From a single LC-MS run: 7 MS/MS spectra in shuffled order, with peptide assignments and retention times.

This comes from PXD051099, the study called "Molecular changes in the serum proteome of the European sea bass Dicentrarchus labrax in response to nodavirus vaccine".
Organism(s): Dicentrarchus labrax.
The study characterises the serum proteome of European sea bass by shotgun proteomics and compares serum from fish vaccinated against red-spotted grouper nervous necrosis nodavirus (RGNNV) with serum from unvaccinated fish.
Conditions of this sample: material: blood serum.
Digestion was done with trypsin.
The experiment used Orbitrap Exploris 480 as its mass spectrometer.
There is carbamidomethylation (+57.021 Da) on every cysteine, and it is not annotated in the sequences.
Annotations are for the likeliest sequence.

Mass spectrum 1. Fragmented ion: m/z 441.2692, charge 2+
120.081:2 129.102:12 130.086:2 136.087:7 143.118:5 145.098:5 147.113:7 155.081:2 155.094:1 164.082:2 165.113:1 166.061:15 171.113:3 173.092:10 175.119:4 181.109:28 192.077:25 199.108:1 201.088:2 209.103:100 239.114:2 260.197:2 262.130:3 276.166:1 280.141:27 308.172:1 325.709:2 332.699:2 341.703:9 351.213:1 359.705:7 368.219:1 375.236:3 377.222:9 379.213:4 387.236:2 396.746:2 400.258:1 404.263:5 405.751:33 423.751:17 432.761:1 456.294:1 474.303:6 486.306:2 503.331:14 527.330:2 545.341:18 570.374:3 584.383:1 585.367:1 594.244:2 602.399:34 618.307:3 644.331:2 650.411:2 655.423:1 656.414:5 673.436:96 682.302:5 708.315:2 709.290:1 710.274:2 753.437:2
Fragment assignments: [(147.113, "y1"), (404.263, "y3"), (503.331, "y4"), (602.399, "y5"), (673.436, "y6"), (405.751, "y7^2+"), (209.103, "b2"), (280.141, "b3"), (379.213, "b4"), (368.219, "b7^2+"), (129.102, "y1-H2O"), (130.086, "y1-NH3"), (387.236, "y3-NH3"), (486.306, "y4-NH3"), (584.383, "y5-H2O"), (585.367, "y5-NH3"), (655.423, "y6-H2O"), (656.414, "y6-NH3"), (396.746, "y7-H2O^2+"), (262.130, "b3-H2O"), (359.705, "b7-NH3^2+"), (181.109, "a2"), (351.213, "a4"), (432.761, "precursor-NH3^2+"), (143.118, "AV-CO internal"), (171.113, "AV internal"), (308.172, "HAV internal"), (456.294, "VVTR internal")]
Call: AHAVVTRK 0.99
Retention time: 14.2 min

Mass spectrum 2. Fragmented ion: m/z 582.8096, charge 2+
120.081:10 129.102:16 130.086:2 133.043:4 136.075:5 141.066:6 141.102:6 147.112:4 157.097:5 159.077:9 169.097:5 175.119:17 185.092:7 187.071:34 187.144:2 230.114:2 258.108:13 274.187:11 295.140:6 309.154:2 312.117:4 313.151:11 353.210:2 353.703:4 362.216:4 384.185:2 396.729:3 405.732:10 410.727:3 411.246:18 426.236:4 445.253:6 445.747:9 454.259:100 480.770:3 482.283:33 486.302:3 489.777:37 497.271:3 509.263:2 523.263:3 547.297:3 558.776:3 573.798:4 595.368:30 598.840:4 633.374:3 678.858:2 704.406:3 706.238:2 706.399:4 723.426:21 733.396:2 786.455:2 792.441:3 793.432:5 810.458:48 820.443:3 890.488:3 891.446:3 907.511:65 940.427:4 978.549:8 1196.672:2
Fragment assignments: [(175.119, "y1"), (274.187, "y2"), (411.246, "y3"), (482.283, "y4"), (595.368, "y5"), (723.426, "y6"), (362.216, "y6^2+"), (810.458, "y7"), (405.732, "y7^2+"), (907.511, "y8"), (454.259, "y8^2+"), (978.549, "y9"), (489.777, "y9^2+"), (187.071, "b2"), (258.108, "b3"), (706.399, "y6-NH3"), (353.703, "y6-NH3^2+"), (792.441, "y7-H2O"), (793.432, "y7-NH3"), (396.729, "y7-H2O^2+"), (890.488, "y8-NH3"), (445.253, "y8-H2O^2+"), (445.747, "y8-NH3^2+"), (480.770, "y9-H2O^2+"), (159.077, "a2"), (230.114, "a3"), (141.102, "AP-CO internal"), (157.097, "PS-CO internal"), (169.097, "AP internal"), (185.092, "PS internal"), (295.140, "PSQ-H2O internal"), (313.151, "PSQ internal"), (384.185, "APSQ internal"), (426.236, "PSQL internal"), (497.271, "PSQLA internal")]
Call: ADAPSQLAHVR 0.99
Retention time: 36.3 min

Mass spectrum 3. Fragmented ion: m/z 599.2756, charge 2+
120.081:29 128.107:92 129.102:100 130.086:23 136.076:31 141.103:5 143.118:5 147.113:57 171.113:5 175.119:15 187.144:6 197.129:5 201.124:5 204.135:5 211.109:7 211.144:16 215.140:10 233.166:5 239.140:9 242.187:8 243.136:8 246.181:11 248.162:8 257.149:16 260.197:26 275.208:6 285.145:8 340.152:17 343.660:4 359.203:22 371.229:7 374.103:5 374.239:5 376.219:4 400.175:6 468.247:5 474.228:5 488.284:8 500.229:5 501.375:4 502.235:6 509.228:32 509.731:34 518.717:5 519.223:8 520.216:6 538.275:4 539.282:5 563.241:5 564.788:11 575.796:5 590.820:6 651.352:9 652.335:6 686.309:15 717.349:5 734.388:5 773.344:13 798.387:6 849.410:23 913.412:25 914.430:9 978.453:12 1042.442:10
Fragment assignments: [(147.113, "y1"), (246.181, "y2"), (374.239, "y3"), (488.284, "y4"), (651.352, "y5"), (798.387, "y6"), (913.412, "y7"), (1042.442, "y8"), (285.145, "b2"), (400.175, "b3"), (129.102, "y1-H2O"), (130.086, "y1-NH3"), (734.388, "y6-CH4SO"), (849.410, "y7-CH4SO"), (978.453, "y8-CH4SO"), (128.107, "a1"), (257.149, "a2"), (136.076, "Y immonium")]
Call: (ac)-LEDM(ox)YNQVK 0.85
Retention time: 36.4 min

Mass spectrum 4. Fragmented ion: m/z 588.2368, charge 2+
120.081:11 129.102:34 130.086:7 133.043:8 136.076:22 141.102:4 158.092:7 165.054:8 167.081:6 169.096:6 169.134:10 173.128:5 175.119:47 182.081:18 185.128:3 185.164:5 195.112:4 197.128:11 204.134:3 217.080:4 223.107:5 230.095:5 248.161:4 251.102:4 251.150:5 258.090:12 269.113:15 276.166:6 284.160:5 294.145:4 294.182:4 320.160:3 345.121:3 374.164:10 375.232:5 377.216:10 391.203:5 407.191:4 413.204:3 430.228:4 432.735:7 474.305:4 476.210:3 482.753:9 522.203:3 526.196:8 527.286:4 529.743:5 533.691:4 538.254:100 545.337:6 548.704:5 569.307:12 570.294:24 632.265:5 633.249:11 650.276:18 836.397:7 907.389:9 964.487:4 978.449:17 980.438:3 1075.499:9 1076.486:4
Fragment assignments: [(182.081, "y1"), (269.113, "y2"), (526.196, "y4"), (407.191, "b3"), (650.276, "b5"), (374.164, "b6^2+"), (251.102, "y2-H2O"), (632.265, "b5-H2O"), (633.249, "b5-NH3"), (133.043, "C(cam) immonium"), (136.076, "Y immonium")]
Call: KYDDQPCSY 0.99
Retention time: 25.3 min

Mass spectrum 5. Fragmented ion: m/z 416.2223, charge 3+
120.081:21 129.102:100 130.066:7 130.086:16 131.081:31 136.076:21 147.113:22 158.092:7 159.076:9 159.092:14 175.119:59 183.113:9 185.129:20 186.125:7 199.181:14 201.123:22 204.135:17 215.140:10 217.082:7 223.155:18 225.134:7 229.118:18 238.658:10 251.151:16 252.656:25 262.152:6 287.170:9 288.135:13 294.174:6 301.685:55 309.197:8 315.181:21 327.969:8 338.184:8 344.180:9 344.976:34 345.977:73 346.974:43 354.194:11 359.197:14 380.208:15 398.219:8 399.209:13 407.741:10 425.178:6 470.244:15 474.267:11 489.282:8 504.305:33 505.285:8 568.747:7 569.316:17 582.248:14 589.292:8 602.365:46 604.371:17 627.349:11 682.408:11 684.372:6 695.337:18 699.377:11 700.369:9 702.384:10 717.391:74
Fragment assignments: [(175.119, "y1"), (262.152, "y2"), (399.209, "y3"), (470.244, "y4"), (569.316, "y5"), (682.408, "y6"), (159.076, "b2"), (158.092, "y1-NH3"), (380.208, "b7-H2O^2+"), (131.081, "a2"), (136.076, "Y immonium")]
Call: SAYDKIVAHSR 0.99
Retention time: 22.2 min

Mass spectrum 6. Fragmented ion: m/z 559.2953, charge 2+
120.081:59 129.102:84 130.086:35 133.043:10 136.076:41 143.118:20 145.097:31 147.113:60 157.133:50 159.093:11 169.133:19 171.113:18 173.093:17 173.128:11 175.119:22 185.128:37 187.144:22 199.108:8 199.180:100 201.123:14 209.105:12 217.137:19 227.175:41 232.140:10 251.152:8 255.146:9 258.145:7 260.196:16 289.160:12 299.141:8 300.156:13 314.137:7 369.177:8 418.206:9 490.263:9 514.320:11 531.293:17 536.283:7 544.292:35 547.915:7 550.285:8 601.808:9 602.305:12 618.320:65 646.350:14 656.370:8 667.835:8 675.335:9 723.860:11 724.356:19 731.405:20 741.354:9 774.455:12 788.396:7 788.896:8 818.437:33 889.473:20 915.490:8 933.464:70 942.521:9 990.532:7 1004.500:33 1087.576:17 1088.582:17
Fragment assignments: [(175.119, "y1"), (289.160, "y2"), (418.206, "y3"), (531.293, "y4"), (618.320, "y5"), (731.405, "y6"), (818.437, "y7"), (933.464, "y8"), (1004.500, "y9"), (185.128, "b2"), (300.156, "b3"), (369.177, "b4-H2O"), (157.133, "a2"), (550.285, "precursor-H2O^2+")]
Call: LAN(deam)SLSLENR 0.99
Retention time: 42.0 min

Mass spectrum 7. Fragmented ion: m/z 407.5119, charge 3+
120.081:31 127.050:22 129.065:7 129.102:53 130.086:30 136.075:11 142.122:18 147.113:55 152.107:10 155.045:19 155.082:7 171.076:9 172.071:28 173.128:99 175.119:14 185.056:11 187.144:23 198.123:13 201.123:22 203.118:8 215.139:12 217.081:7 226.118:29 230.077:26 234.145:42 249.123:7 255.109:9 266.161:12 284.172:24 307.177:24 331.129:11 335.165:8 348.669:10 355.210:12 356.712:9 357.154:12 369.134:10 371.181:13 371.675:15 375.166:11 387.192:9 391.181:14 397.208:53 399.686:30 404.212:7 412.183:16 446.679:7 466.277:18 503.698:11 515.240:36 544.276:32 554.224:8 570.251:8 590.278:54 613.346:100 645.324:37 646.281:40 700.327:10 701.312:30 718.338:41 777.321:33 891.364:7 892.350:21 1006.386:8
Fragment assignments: [(147.113, "y1"), (284.172, "y2"), (355.210, "y3"), (515.240, "y4"), (646.281, "y5"), (777.321, "y6"), (892.350, "y7"), (446.679, "y7^2+"), (1006.386, "y8"), (503.698, "y8^2+"), (554.224, "y9^2+"), (215.139, "b2"), (129.102, "y1-H2O"), (130.086, "y1-NH3"), (266.161, "y2-H2O"), (187.144, "a2"), (369.134, "CAH internal")]
Call: LTNN(deam)MMCAHK 0.90; or LTN(deam)NMMCAHK 0.10
The doubt is over which residue is modified.
Retention time: 21.6 min